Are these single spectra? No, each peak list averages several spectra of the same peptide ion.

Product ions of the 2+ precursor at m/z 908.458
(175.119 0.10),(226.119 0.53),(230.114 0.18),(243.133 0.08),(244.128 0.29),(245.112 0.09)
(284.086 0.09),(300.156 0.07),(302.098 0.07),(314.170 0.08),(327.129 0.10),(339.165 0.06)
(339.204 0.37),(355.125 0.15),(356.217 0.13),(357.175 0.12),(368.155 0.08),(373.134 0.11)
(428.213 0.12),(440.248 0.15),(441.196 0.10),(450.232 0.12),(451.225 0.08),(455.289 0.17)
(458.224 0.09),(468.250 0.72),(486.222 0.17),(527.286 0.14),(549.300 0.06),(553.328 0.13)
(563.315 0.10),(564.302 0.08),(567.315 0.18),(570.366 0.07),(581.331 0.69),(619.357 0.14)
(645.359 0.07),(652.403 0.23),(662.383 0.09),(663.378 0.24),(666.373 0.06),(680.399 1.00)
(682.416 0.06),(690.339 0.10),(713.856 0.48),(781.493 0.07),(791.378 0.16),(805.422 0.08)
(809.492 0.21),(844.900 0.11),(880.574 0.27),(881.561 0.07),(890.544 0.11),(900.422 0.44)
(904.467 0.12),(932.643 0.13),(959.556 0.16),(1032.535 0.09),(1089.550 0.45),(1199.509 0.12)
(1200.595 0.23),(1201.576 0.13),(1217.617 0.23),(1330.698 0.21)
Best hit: EGDALLQGGALTGNGSVEK (confidence 99%)
PTMs: none
Calculated monoisotopic mass: 1814.9010 Da
Bonds covered: 9 of 18
Residues whose order the peaks leave open: E1-D3, G9-A10, G13-K19
Interpreted peaks:
226.119	internal-GSV-H2O
244.128	internal-GSV
284.086	b3-H2O+
300.156	internal-DAL
302.098	b3+
355.125	b4-H2O+
357.175	internal-GDAL
373.134	b4+
458.224	a5+
486.222	b5+
690.339	y7+
791.378	y8+
904.467	y9+
1032.535	y11+
1089.550	y12+
1200.595	y13-NH3+
1217.617	y13+
1330.698	y14+

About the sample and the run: Source species: Escherichia coli. Acquired with HCD fragmentation.